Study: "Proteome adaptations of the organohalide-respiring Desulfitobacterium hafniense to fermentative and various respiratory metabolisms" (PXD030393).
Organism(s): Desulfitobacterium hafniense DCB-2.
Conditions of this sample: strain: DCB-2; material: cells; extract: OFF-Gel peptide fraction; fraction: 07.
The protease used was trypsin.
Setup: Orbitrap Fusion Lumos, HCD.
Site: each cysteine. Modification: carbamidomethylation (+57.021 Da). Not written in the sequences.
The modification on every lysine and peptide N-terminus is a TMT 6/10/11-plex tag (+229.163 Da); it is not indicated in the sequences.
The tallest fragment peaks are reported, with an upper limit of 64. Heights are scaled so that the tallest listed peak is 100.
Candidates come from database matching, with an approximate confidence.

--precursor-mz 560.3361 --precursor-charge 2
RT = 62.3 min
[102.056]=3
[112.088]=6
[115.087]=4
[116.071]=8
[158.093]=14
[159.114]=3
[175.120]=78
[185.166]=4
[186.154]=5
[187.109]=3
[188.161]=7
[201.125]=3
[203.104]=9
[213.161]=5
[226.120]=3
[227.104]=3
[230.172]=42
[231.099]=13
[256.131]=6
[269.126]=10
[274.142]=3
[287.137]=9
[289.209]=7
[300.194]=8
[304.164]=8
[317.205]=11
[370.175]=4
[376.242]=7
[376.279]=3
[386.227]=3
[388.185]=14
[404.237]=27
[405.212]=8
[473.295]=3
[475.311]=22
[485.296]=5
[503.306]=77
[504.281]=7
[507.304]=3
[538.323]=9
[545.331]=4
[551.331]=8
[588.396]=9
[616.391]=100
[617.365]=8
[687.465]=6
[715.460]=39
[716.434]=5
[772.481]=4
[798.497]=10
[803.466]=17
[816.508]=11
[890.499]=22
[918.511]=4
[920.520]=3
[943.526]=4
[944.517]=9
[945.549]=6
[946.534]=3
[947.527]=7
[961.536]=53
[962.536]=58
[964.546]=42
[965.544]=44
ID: SSVLVTER
Match confidence: 99%
Modifications: only the fixed ones
Theoretical neutral mass: 1118.6498 Da
Error: +7.0 ppm
Matched intensity: 65%
Bond coverage: 7 of 7
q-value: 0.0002
Identified fragments:
[102.056]=3 <imm. E>
[112.088]=6 <imm. R-NH3>
[115.087]=4 <?>
[116.071]=8 <?>
[158.093]=14 <y_1-NH3>
[159.114]=3 <int SV-CO>
[175.120]=78 <y_1>
[185.166]=4 <int VL-CO>
[186.154]=5 <?>
[187.109]=3 <int SV>
[188.161]=7 <?>
[201.125]=3 <int VT>
[203.104]=9 <int TE-CO>
[213.161]=5 <int VL>
[226.120]=3 <?>
[227.104]=3 <?>
[230.172]=42 <intact tag>
[231.099]=13 <int TE>
[256.131]=6 <?>
[269.126]=10 <?>
[274.142]=3 <?>
[287.137]=9 <y_2-NH3>
[289.209]=7 <a_1>
[300.194]=8 <int SVL>
[304.164]=8 <y_2>
[317.205]=11 <b_1>
[370.175]=4 <?>
[376.242]=7 <a_2>
[376.279]=3 <?>
[386.227]=3 <b_2-H2O>
[388.185]=14 <y_3-NH3>
[404.237]=27 <b_2>
[405.212]=8 <y_3>
[473.295]=3 <?>
[475.311]=22 <a_3>
[485.296]=5 <b_3-H2O>
[503.306]=77 <b_3>
[504.281]=7 <y_4>
[507.304]=3 <?>
[538.323]=9 <?>
[545.331]=4 <?>
[551.331]=8 <prec-H2O++>
[588.396]=9 <a_4>
[616.391]=100 <b_4>
[617.365]=8 <y_5>
[687.465]=6 <a_5>
[715.460]=39 <b_5>
[716.434]=5 <y_6>
[772.481]=4 <?>
[798.497]=10 <b_6-H2O>
[803.466]=17 <y_7>
[816.508]=11 <b_6>
[890.499]=22 <?>
[918.511]=4 <?>
[920.520]=3 <?>
[943.526]=4 <?>
[944.517]=9 <?>
[945.549]=6 <b_7>
[946.534]=3 <?>
[947.527]=7 <?>
[961.536]=53 <?>
[962.536]=58 <?>
[964.546]=42 <?>
[965.544]=44 <?>